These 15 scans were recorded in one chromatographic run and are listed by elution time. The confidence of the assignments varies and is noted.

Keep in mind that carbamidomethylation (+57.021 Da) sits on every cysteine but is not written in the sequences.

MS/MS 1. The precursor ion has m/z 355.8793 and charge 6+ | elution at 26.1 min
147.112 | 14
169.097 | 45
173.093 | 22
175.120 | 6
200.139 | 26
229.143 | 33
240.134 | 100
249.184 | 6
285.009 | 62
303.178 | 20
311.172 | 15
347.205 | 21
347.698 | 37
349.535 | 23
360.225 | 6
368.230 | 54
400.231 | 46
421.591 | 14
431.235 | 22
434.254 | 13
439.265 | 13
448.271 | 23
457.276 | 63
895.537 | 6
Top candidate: TAAEKPAAKPAAKPAAAKPAAAK
Assignment confidence: 90%
Fragment ions:
y1: 147.112
b2: 173.093
y2-H2O: 200.139
y5++: 229.143
internal PAA: 240.134
internal PAAA: 311.172
y4: 360.225
internal KPAA: 368.230
y14+++: 421.591
internal PAAAK: 439.265
y10++: 448.271
y5: 457.276
y10: 895.537

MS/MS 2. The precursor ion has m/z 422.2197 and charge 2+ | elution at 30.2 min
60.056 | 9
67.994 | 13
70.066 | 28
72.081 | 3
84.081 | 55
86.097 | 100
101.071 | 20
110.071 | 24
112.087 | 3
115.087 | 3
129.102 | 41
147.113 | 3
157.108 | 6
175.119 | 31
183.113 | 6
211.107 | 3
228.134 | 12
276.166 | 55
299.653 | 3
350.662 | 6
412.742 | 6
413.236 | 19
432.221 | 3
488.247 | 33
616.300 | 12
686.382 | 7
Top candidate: LNQPDTR
Assignment confidence: 95%
Fragment ions:
imm. P: 70.066
imm. L/I: 86.097
imm. Q: 101.071
imm. R-NH3: 112.087
y1-H2O: 157.108
y1: 175.119
b2-NH3: 211.107
b2: 228.134
y2: 276.166
y5-H2O++: 299.653
y4: 488.247
y5: 616.300

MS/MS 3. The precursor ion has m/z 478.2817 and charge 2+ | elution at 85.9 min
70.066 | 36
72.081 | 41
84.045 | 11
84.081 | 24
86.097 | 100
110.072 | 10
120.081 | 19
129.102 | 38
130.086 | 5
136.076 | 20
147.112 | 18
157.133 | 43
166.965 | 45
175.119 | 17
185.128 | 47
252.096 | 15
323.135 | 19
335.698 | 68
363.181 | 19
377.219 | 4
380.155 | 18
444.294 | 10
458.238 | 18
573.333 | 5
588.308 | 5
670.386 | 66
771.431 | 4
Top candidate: ALTPEAVVR
Assignment confidence: 99%
Fragment ions:
imm. P: 70.066
imm. V: 72.081
imm. E-H2O: 84.045
imm. L/I: 86.097
a2: 157.133
y1: 175.119
b2: 185.128
y6++: 335.698
y7-H2O++: 377.219
y4: 444.294
y5: 573.333
y6: 670.386
y7: 771.431

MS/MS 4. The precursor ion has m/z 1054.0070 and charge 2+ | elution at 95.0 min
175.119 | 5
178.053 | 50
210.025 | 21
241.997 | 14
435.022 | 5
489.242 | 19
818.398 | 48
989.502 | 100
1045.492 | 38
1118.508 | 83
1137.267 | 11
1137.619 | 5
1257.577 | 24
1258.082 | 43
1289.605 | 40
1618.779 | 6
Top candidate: IRAYELQDGGADTVEANER
Assignment confidence: 60%
Fragment ions:
y1: 175.119
y4: 489.242
y7: 818.398
b8: 989.502
precursor-NH3++: 1045.492
y11: 1118.508
b12: 1289.605
b15: 1618.779

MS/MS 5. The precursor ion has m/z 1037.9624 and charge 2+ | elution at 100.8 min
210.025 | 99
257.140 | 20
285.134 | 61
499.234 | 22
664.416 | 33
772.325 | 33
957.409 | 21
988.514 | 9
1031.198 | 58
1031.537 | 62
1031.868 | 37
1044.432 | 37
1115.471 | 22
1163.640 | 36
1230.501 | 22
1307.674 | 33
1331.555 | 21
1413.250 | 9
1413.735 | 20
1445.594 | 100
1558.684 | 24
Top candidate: ATVGGMINTDASGQGSCTYGK
Assignment confidence: 90%
Fragment ions:
b6-H2O: 499.234
y7: 772.325
y9: 957.409
y10: 1044.432
y11: 1115.471
y12: 1230.501
y13: 1331.555
y14: 1445.594
y15: 1558.684

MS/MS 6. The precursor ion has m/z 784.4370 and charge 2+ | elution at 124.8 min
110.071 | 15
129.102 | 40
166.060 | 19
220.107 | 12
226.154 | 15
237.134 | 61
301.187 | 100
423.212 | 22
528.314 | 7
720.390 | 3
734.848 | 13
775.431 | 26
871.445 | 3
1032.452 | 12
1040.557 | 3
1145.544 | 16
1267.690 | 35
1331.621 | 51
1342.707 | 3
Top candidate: KPTGTLVLDDLNPGK
Assignment confidence: 90%
Fragment ions:
y1-H2O: 129.102
b2: 226.154
y3: 301.187
y5: 528.314
y14++: 720.390
precursor-H2O++: 775.431
y8: 871.445
b10: 1040.557
b12: 1267.690
y13: 1342.707

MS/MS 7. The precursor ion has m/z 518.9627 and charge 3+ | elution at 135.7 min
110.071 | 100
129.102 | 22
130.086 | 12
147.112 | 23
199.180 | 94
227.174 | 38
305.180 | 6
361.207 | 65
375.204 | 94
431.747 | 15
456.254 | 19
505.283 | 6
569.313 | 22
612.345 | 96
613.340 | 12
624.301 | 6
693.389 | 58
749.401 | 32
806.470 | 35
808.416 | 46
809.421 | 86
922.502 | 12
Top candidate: RGIEVGHIFQLGTK
Assignment confidence: 99%
Fragment ions:
imm. H: 110.071
y1-H2O: 129.102
y1-NH3: 130.086
y1: 147.112
y3: 305.180
b7++: 375.204
b8++: 431.747
b4: 456.254
b9++: 505.283
b10++: 569.313
b6: 612.345
y6: 693.389
b7: 749.401
y7: 806.470

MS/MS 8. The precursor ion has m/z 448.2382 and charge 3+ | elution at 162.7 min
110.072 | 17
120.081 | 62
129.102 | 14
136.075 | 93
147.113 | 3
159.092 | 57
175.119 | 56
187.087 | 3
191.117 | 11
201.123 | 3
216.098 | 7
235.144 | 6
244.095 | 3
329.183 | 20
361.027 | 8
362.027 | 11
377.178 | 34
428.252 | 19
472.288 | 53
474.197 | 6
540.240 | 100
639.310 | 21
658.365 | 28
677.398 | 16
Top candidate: NTLVYLVYSDR
Assignment confidence: 99%
Fragment ions:
imm. Y: 136.075
y1: 175.119
b2: 216.098
b3: 329.183
y3: 377.178
b4: 428.252
y4: 540.240
y5: 639.310

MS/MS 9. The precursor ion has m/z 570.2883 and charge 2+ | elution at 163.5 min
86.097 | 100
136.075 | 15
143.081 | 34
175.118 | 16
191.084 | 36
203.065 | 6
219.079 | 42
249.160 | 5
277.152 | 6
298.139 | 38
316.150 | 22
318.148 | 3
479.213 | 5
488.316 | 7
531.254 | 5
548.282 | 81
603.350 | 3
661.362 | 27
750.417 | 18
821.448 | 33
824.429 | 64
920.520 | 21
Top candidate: DSIYIPFER
Assignment confidence: 99%
Fragment ions:
imm. L/I: 86.097
imm. Y: 136.075
y1: 175.118
b2: 203.065
internal IY-CO: 249.160
internal IY: 277.152
b3-H2O: 298.139
b3: 316.150
b4: 479.213
y4-NH3: 531.254
y4: 548.282
y5: 661.362
y6: 824.429
Likely also present: SMVAFDLVTR (2+), giving b2 219.079, b3 318.148, y4 488.316, y6 750.417, y7 821.448, y8 920.520

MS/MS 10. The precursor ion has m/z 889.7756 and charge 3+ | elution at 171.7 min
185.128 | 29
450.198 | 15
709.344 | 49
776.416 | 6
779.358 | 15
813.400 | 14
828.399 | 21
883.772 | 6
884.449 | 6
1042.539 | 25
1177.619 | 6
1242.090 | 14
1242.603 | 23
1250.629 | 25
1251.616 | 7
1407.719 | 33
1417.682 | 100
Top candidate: AIATEEKLADAHPAEDLLSLEGMDK
Assignment confidence: 60%
Fragment ions:
b2: 185.128
y4: 450.198
y13++: 709.344
y7: 779.358
y15++: 813.400
y23+++: 828.399
precursor-H2O+++: 883.772
b10: 1042.539
y23++: 1242.090
b12: 1250.629
y13: 1417.682

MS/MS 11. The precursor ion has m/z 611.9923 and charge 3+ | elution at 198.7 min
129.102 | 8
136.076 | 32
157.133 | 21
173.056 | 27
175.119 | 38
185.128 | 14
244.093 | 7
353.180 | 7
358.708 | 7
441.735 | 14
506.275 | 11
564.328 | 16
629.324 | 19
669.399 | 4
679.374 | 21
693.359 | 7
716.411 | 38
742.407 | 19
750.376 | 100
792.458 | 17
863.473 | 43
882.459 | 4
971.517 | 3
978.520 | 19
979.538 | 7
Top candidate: GATKEAALASALGEFIER
Assignment confidence: 90%
Fragment ions:
internal AL-CO: 157.133
y1: 175.119
internal AL: 185.128
b10-H2O++: 441.735
b7: 629.324
y5: 693.359
b8: 742.407
y6: 750.376
y7: 863.473
b10-H2O: 882.459
b11: 971.517

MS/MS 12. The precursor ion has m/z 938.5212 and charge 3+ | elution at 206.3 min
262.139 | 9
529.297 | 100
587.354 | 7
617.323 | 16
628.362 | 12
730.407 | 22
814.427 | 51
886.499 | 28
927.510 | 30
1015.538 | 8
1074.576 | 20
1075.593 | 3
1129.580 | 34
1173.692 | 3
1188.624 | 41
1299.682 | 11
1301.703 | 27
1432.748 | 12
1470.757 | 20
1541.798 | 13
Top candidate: SIGHDLKPVLIVAGNGLNEGVIAELER
Assignment confidence: 90%
Fragment ions:
b11++: 587.354
y5: 617.323
b12-NH3++: 628.362
y6: 730.407
y8: 886.499
y9: 1015.538
y10: 1129.580
b11: 1173.692
y12: 1299.682
y14: 1470.757
y15: 1541.798
Likely also present: VGESAMLNFIGEVPAVDK (2+), giving y2 262.139, y5 529.297, y8 814.427, y9 927.510, y10 1074.576, y11 1188.624, y12 1301.703, y13 1432.748

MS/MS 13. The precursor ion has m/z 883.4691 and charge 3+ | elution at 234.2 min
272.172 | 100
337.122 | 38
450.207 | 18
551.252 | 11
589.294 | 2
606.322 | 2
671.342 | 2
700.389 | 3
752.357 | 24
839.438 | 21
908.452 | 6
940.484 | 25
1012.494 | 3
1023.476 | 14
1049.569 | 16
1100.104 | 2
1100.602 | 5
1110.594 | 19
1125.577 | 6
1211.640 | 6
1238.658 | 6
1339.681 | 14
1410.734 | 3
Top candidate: (+42.01)-MYLTPQHVLLAGATGLTGEHLLDR
Assignment confidence: 60%
Runners-up: (+42.01)-MYLTPQHVLIAGATGLTGEHLLDR - 30%
These differ only by I and L, which have the same mass.
Fragment ions (first sequence):
b2: 337.122
b3: 450.207
b4: 551.252
y11++: 606.322
y7: 839.438
y8: 940.484
b8: 1012.494
y20++: 1049.569
y21++: 1100.104
y21++ iso1: 1100.602
y10: 1110.594
b9: 1125.577
y11: 1211.640
b10: 1238.658
y14: 1410.734

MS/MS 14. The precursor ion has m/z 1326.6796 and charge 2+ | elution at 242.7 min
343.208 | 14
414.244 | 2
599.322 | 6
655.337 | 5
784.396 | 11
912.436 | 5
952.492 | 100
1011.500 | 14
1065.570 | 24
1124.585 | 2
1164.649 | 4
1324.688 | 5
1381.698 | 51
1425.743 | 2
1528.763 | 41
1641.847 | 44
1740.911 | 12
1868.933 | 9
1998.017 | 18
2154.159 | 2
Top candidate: AGIDAAGVEQVLFGCVLPAGQGQAPAR
Assignment confidence: 85%
Runners-up: AGLDAAGVEQVLFGCVLPAGQGQAPAR - 10%
These differ only by I and L, which have the same mass.
Fragment ions (first sequence):
y3: 343.208
y4: 414.244
y6: 599.322
b8: 655.337
b10: 912.436
y10: 952.492
b11: 1011.500
y11: 1065.570
b12: 1124.585
y12: 1164.649
y13: 1324.688
y14: 1381.698
y15: 1528.763
y16: 1641.847
y17: 1740.911
b19: 1868.933
y19: 1998.017

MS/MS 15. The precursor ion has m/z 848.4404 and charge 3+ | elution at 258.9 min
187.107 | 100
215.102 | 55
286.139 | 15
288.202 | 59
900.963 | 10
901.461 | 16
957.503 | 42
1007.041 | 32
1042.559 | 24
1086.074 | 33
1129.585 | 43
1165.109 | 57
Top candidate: DVASSAVLELIRDNAGEWLTDLR
Assignment confidence: 90%
Fragment ions:
a2: 187.107
b2: 215.102
b3: 286.139
y2: 288.202
y15++: 900.963
y15++ iso1: 901.461
y16++: 957.503
y17++: 1007.041
y18++: 1042.559
y19++: 1086.074
y20++: 1129.585
y21++: 1165.109

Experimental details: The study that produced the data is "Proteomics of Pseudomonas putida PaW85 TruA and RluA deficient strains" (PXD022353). Source organism: Pseudomonas putida KT2440. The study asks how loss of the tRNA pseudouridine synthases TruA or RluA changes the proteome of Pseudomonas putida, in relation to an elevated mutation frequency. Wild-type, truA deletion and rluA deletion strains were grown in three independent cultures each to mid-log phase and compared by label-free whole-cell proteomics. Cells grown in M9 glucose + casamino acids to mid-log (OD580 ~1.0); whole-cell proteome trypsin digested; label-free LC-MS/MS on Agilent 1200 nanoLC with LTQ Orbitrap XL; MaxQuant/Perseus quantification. Conditions of this sample: strain: PaW85 (KT2440 isogenic); material: whole cells; genotype: wild type; medium: M9 glucose + casamino acids; time: mid-log phase. Digested with trypsin. What were the spectra measured on? LTQ Orbitrap XL.